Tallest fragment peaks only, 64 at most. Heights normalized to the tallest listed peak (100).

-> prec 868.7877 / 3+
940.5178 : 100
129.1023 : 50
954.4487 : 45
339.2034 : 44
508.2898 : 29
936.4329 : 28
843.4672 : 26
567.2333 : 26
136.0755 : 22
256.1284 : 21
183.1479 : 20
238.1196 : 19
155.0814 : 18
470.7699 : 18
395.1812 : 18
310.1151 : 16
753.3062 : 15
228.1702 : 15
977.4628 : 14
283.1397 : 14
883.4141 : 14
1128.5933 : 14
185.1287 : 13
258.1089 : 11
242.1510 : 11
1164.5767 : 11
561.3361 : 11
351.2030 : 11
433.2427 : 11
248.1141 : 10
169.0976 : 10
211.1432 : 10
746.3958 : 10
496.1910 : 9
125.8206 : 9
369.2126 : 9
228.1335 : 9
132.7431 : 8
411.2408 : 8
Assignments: 129.1023 -> y1-H2O, 155.0814 -> b2, 169.0976 -> internal AP, 183.1479 -> internal PL-CO, 185.1287 -> internal IA, 211.1432 -> internal PL, 228.1335 -> a3, 238.1196 -> b3-H2O, 242.1510 -> internal LQ, 256.1284 -> b3, 283.1397 -> internal PGQ, 339.2034 -> internal PLQ, 351.2030 -> b4-H2O, 369.2126 -> b4, 433.2427 -> y5, 470.7699 -> y10++, 508.2898 -> internal PPGQK, 561.3361 -> y6, 843.4672 -> y9, 883.4141 -> b9, 936.4329 -> b10-H2O, 940.5178 -> y10, 954.4487 -> b10, 1128.5933 -> y12, 1164.5767 -> b12
Rank 1: PGTIAAQDEAPLQAIGMPPGQKGASAK
Estimated probability: 90%
Mods: none; Molecular formula: C112H186N32O37S; Theoretical neutral mass: 2603.3377 Da; Precursor mass error: +1.4 ppm; Cleavages seen: 11 of 26; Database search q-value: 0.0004; Source protein: Alpha-ketoglutarate-dependent taurine dioxygenase (ALT_0012, A0AAN4PB49); Observed mass: 2603.341 Da; Termini: one end was not made by the enzyme

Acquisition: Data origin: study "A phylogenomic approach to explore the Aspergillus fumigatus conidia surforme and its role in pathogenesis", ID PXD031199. Trypsin shaving of 1e9 conidia for 5 min at 37 C, filtered, acidified, dried; nanoLC (C18, 90 min gradient) on Q Exactive HF, Top15 DDA, positive mode. Conditions of this sample: material: conidial surface peptides (trypsin shaving); medium: potato dextrose agar. Proteolysis was carried out with trypsin. For these measurements the instrument was Q Exactive HF.